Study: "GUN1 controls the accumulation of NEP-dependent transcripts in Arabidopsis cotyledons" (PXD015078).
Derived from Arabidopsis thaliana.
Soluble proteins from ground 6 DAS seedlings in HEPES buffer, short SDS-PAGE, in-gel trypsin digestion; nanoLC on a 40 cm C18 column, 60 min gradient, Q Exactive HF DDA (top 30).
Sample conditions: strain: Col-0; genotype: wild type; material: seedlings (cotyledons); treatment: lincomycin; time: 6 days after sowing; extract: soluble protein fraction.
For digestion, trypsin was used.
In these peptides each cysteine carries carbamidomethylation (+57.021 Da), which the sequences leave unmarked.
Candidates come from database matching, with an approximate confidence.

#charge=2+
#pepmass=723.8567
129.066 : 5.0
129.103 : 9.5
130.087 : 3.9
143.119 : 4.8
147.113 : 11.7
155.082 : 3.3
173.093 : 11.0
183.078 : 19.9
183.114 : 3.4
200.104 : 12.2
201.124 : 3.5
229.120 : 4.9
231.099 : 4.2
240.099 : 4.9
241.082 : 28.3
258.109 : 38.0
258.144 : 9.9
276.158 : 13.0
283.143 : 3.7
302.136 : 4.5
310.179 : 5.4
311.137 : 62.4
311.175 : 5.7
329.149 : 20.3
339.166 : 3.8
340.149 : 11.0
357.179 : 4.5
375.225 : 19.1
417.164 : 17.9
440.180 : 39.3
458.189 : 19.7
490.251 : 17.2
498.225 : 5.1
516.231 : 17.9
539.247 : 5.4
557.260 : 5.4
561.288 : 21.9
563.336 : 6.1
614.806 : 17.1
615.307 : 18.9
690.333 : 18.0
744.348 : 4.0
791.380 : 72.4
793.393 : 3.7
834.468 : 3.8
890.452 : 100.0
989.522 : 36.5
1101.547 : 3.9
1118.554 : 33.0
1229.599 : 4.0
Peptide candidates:
  EAQEVVTEADVEK 98%
Mods: none
Formula: C60H99N15O26
Monoisotopic mass: 1445.6886 Da
Mass error: +7.1 ppm
Explained intensity: 87%
Bonds covered: 10 of 12
Precursor neutral mass: 1445.699 Da
Marked peaks: 129.10 y1-H2O; 130.09 y1-NH3; 147.11 y1; 173.09 a2; 183.08 b2-H2O; 183.11 VT-H2O internal; 200.10 AQ internal; 201.12 VT internal; 229.12 EV internal; 231.10 TE internal; 240.10 QE-H2O internal; 258.11 QE internal; 258.14 y2-H2O; 276.16 y2; 302.14 TEA internal; 311.14 b3-H2O; 329.15 b3; 339.17 QEV-H2O internal; 357.18 QEV internal; 375.23 y3; 417.16 TEAD internal; 440.18 b4-H2O; 458.19 b4; 490.25 y4; 539.25 b5-H2O; 557.26 b5; 561.29 y5; 614.81 y11-H2O(2+); 615.31 y11-NH3(2+); 690.33 y6; 791.38 y7; 890.45 y8; 989.52 y9; 1101.55 y10-NH3; 1118.55 y10; 1229.60 y11-NH3